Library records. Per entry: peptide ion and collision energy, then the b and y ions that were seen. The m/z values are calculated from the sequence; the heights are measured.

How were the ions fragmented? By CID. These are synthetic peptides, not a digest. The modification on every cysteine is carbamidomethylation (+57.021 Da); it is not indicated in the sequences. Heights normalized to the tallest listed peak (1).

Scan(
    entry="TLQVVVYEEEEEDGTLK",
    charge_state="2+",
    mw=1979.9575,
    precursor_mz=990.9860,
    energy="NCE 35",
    masses=[343.198, 361.245, 418.266, 442.266, 533.293, 541.334, 589.757, 640.403, 662.336, 671.288, 720.822, 770.357, 791.378, 803.466, 819.891, 883.920, 920.421, 932.509, 940.462, 1049.463, 1061.551, 1178.506, 1190.594, 1319.637, 1341.569, 1440.638, 1448.679, 1539.706, 1563.706, 1620.728, 1638.775, 1721.775, 1766.833, 1834.859],
    heights=[0.049, 0.029, 0.083, 0.113, 0.114, 0.182, 0.006, 0.265, 0.156, 0.003, 0.012, 0.013, 0.232, 0.192, 0.027, 0.155, 0.201, 0.199, 0.018, 0.337, 0.130, 0.463, 0.175, 0.154, 1.000, 0.604, 0.111, 0.245, 0.103, 0.079, 0.112, 0.064, 0.017, 0.039],
    assignment=["b3", "y3", "y4", "b4", "y5", "b5", "y10^2", "b6", "y6", "y11^2", "y12^2", "y13^2", "y7", "b7", "y14^2", "y15^2", "y8", "b8", "y16^2", "y9", "b9", "y10", "b10", "b11", "y11", "y12", "b12", "y13", "b13", "b14", "y14", "b15", "y15", "b16"]
)

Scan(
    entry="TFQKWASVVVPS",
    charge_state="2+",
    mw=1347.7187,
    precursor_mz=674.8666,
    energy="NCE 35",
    masses=[203.103, 249.123, 302.171, 377.182, 401.239, 425.216, 474.751, 500.308, 505.277, 524.285, 550.809, 573.819, 587.340, 622.345, 624.343, 658.377, 691.356, 762.393, 844.456, 849.425, 948.494, 972.551, 1047.562, 1100.610, 1146.631, 1247.678],
    heights=[0.353, 0.006, 0.135, 0.009, 0.060, 0.003, 0.018, 0.016, 0.025, 0.200, 0.041, 0.230, 0.050, 0.099, 0.009, 0.015, 0.015, 0.094, 0.013, 0.032, 0.260, 0.008, 0.260, 0.016, 1.000, 0.001],
    assignment=["y2", "b2", "y3", "b3", "y4", "b7^2", "b8^2", "y5", "b4", "b9^2", "y10^2", "b10^2", "y6", "b11^2", "y11^2", "y7", "b5", "b6", "y8", "b7", "b8", "y9", "b9", "y10", "b10", "y11"]
)

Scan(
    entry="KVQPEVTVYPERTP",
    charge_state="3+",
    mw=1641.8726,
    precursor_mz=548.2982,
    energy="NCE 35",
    masses=[178.618, 187.113, 217.118, 227.145, 228.171, 251.635, 300.161, 341.200, 356.229, 373.219, 381.693, 391.724, 431.227, 441.258, 453.282, 481.751, 502.262, 522.790, 531.285, 571.316, 582.325, 595.806, 599.315, 635.838, 644.333, 681.393, 708.362, 713.888, 757.896, 762.378, 764.412, 782.441, 861.446, 881.509, 962.494, 1044.572, 1061.563, 1270.668],
    heights=[0.001, 0.001, 0.002, 0.004, 0.003, 0.002, 0.317, 0.003, 0.090, 0.023, 0.424, 0.031, 0.025, 0.244, 0.002, 0.035, 0.054, 0.562, 0.003, 0.013, 0.010, 0.001, 1.000, 0.005, 0.052, 0.032, 0.002, 0.018, 0.002, 0.302, 0.192, 0.068, 0.010, 0.401, 0.003, 0.115, 0.001, 0.001],
    assignment=["b3^2", "y3^2", "y2", "b4^2", "b2", "y4^2", "y5^2", "b6^2", "b3", "y3", "y6^2", "b7^2", "y7^2", "b8^2", "b4", "y8^2", "y4", "b9^2", "y9^2", "b10^2", "b5", "y10^2", "y5", "b11^2", "y11^2", "b6", "y12^2", "b12^2", "y13^2", "y6", "b13^2", "b7", "y7", "b8", "y8", "b9", "y9", "b11"]
)

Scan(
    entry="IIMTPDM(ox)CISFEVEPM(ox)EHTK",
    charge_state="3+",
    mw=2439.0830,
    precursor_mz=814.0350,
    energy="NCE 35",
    masses=[248.160, 331.152, 358.216, 385.219, 444.200, 459.264, 493.734, 514.262, 556.316, 558.255, 631.790, 661.297, 671.343, 675.306, 731.848, 758.350, 887.393, 942.894, 978.409, 986.461, 991.421, 1041.944, 1091.493, 1096.972, 1107.465, 1115.504, 1147.496, 1164.007, 1178.525, 1262.572, 1325.594, 1349.604, 1454.636, 1462.688, 1553.705, 1622.719, 1682.747],
    heights=[0.002, 0.003, 0.036, 0.008, 0.016, 0.053, 0.008, 0.020, 0.012, 0.016, 0.041, 0.178, 0.028, 0.033, 0.053, 0.077, 0.037, 0.018, 0.015, 0.035, 0.803, 0.601, 0.016, 0.005, 1.000, 0.021, 0.014, 0.032, 0.008, 0.006, 0.008, 0.016, 0.007, 0.003, 0.001, 0.001, 0.007],
    assignment=["y2", "y5^2", "b3", "y3", "y7^2", "b4", "y8^2", "y4", "b5", "y9^2", "y10^2", "y5", "b6", "y11^2", "y12^2", "y6", "y7", "y15^2", "b8", "y8", "y16^2", "y17^2", "b9", "b18^2", "y18^2", "y9", "b19^2", "y19^2", "b10", "y10", "b11", "y11", "b12", "y12", "b13", "y13", "b14"]
)

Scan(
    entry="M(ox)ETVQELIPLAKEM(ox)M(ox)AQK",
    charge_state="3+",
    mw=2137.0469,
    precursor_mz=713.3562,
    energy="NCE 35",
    masses=[247.126, 275.171, 277.085, 346.208, 378.133, 385.165, 449.212, 477.201, 493.244, 541.273, 589.799, 605.260, 640.279, 646.341, 685.373, 702.883, 734.303, 749.895, 767.404, 769.322, 823.412, 831.434, 847.387, 880.968, 897.417, 931.492, 932.449, 960.471, 968.454, 996.013, 996.478, 1057.523, 1081.538, 1170.608, 1178.591, 1241.645, 1291.675, 1369.740, 1404.759],
    heights=[0.010, 0.029, 0.188, 0.020, 0.087, 0.044, 0.092, 0.053, 0.043, 0.080, 0.744, 0.138, 0.076, 0.248, 0.457, 0.391, 0.116, 0.070, 0.476, 0.063, 0.176, 0.791, 0.203, 0.808, 0.150, 1.000, 0.074, 0.154, 0.070, 0.141, 0.113, 0.015, 0.037, 0.023, 0.125, 0.026, 0.006, 0.002, 0.005],
    assignment=["y4^2", "y2", "b2", "y3", "b3", "y6^2", "y7^2", "b4", "y4", "y9^2", "y10^2", "b5", "y5", "y11^2", "b12^2", "y12^2", "b6", "b13^2", "y13^2", "y6", "b14^2", "y14^2", "b7", "y15^2", "y7", "y16^2", "b16^2", "b8", "y8", "y17^2", "b17^2", "b9", "y9", "b10", "y10", "b11", "y11", "b12", "y12"]
)

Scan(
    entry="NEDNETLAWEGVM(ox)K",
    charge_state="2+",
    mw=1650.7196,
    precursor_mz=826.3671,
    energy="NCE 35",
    masses=[244.093, 294.148, 359.120, 393.217, 450.238, 473.163, 475.244, 579.281, 590.289, 602.205, 647.311, 703.253, 704.824, 765.360, 769.346, 816.337, 836.397, 887.374, 949.481, 1050.529, 1073.453, 1179.571, 1202.496, 1259.517, 1293.614, 1358.586, 1408.641, 1505.621],
    heights=[0.027, 0.073, 0.036, 0.027, 0.366, 0.031, 0.002, 0.524, 0.003, 0.200, 0.007, 0.088, 0.036, 1.000, 0.036, 0.201, 0.909, 0.190, 0.365, 0.446, 0.188, 0.128, 0.193, 0.041, 0.125, 0.071, 0.213, 0.074],
    assignment=["b2", "y2", "b3", "y3", "y4", "b4", "y8^2", "y5", "y10^2", "b5", "y11^2", "b6", "y12^2", "y6", "y13^2", "b7", "y7", "b8", "y8", "y9", "b9", "y10", "b10", "b11", "y11", "b12", "y12", "b13"]
)

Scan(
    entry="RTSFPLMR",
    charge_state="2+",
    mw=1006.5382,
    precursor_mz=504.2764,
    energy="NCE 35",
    masses=[175.119, 258.156, 295.158, 306.159, 332.186, 345.188, 351.700, 417.221, 419.243, 426.226, 492.257, 516.296, 589.309, 663.365, 702.393, 750.397, 833.434, 851.444],
    heights=[0.498, 0.043, 0.059, 0.041, 0.028, 0.043, 0.017, 0.056, 0.063, 0.018, 0.427, 0.221, 0.050, 0.135, 0.758, 0.346, 1.000, 0.721],
    assignment=["y1", "b2", "b5^2", "y2", "y5^2", "b3", "b6^2", "b7^2", "y3", "y7^2", "b4", "y4", "b5", "y5", "b6", "y6", "b7", "y7"]
)

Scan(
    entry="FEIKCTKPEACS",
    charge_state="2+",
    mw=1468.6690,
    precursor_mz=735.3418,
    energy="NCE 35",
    masses=[266.081, 277.118, 337.118, 346.158, 390.191, 390.202, 454.239, 466.160, 518.297, 540.744, 563.213, 567.287, 597.286, 602.805, 661.808, 678.328, 682.820, 691.308, 779.376, 792.356, 907.471, 952.386, 1004.523, 1080.481, 1133.566, 1193.565, 1204.603],
    heights=[0.102, 0.439, 0.075, 0.004, 0.192, 0.192, 0.023, 0.023, 0.070, 0.174, 0.933, 0.046, 1.000, 0.067, 0.060, 0.220, 0.292, 0.394, 0.233, 0.221, 0.488, 0.951, 0.029, 0.177, 0.157, 0.085, 0.173],
    assignment=["y2", "b2", "y3", "y6^2", "b6^2", "b3", "b7^2", "y4", "b4", "y9^2", "y5", "b9^2", "y10^2", "b10^2", "y11^2", "b5", "b11^2", "y6", "b6", "y7", "b7", "y8", "b8", "y9", "b9", "y10", "b10"]
)

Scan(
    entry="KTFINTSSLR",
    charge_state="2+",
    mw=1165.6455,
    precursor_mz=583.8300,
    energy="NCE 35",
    masses=[175.119, 230.150, 288.203, 339.182, 353.200, 375.235, 377.218, 396.716, 440.232, 462.267, 469.259, 490.302, 496.774, 519.783, 563.315, 604.345, 677.358, 705.393, 790.442, 792.425, 879.457, 937.510, 992.541, 1038.558],
    heights=[0.030, 0.063, 0.016, 0.005, 0.004, 0.057, 0.024, 0.001, 0.003, 0.145, 0.012, 0.088, 0.007, 0.037, 0.194, 0.015, 0.629, 0.023, 0.395, 0.026, 0.015, 0.832, 0.055, 1.000],
    assignment=["y1", "b2", "y2", "y6^2", "b6^2", "y3", "b3", "b7^2", "b8^2", "y4", "y8^2", "b4", "b9^2", "y9^2", "y5", "b5", "y6", "b6", "y7", "b7", "b8", "y8", "b9", "y9"]
)

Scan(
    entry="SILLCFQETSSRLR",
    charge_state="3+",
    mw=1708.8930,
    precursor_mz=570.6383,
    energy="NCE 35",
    masses=[175.119, 201.123, 266.172, 288.203, 309.688, 314.207, 360.212, 424.733, 427.292, 444.304, 488.762, 531.336, 562.296, 587.322, 642.312, 698.854, 719.416, 734.391, 755.396, 811.938, 862.449, 991.492, 1092.539, 1179.571],
    heights=[0.001, 0.111, 0.002, 0.001, 0.007, 0.096, 0.005, 0.008, 0.037, 0.002, 0.016, 0.006, 0.086, 0.006, 0.266, 0.591, 0.002, 0.003, 1.000, 0.003, 0.002, 0.001, 0.001, 0.001],
    assignment=["y1", "b2", "y4^2", "y2", "y5^2", "b3", "y6^2", "y7^2", "b4", "y3", "y8^2", "y4", "y9^2", "b5", "y10^2", "y11^2", "y6", "b6", "y12^2", "y13^2", "b7", "b8", "b9", "b10"]
)

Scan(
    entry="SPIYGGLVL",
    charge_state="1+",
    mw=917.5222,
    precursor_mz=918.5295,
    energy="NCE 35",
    masses=[298.176, 344.254, 401.276, 458.297, 461.239, 518.261, 575.282, 621.361, 688.366, 734.445, 787.435, 831.497],
    heights=[0.015, 0.005, 0.002, 0.007, 0.048, 0.039, 0.069, 0.102, 0.615, 0.016, 1.000, 0.006],
    assignment=["b3", "y3", "y4", "y5", "b4", "b5", "b6", "y6", "b7", "y7", "b8", "y8"]
)

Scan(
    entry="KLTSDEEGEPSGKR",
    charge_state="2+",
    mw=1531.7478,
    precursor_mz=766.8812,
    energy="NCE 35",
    masses=[242.186, 303.214, 343.234, 360.235, 402.193, 430.217, 430.266, 447.267, 494.738, 495.225, 544.320, 545.293, 587.267, 595.768, 615.778, 646.292, 673.363, 674.336, 702.834, 730.384, 803.378, 859.427, 860.400, 988.469, 989.442, 1086.495, 1103.496, 1173.527, 1190.528, 1230.548, 1291.576, 1358.643, 1404.660],
    heights=[0.024, 0.014, 0.028, 0.041, 0.004, 0.019, 0.019, 0.022, 0.027, 0.001, 1.000, 0.523, 0.008, 0.042, 0.013, 0.432, 0.101, 0.127, 0.292, 0.639, 0.203, 0.314, 0.143, 0.529, 0.731, 0.007, 0.137, 0.039, 0.255, 0.019, 0.351, 0.221, 0.072],
    assignment=["b2", "y2", "b3", "y3", "b7^2", "y8^2", "b4", "y4", "y9^2", "b9^2", "y5", "b5", "b11^2", "y11^2", "b12^2", "y12^2", "y6", "b6", "y13^2", "y7", "b7", "y8", "b8", "y9", "b9", "b10", "y10", "b11", "y11", "b12", "y12", "b13", "y13"]
)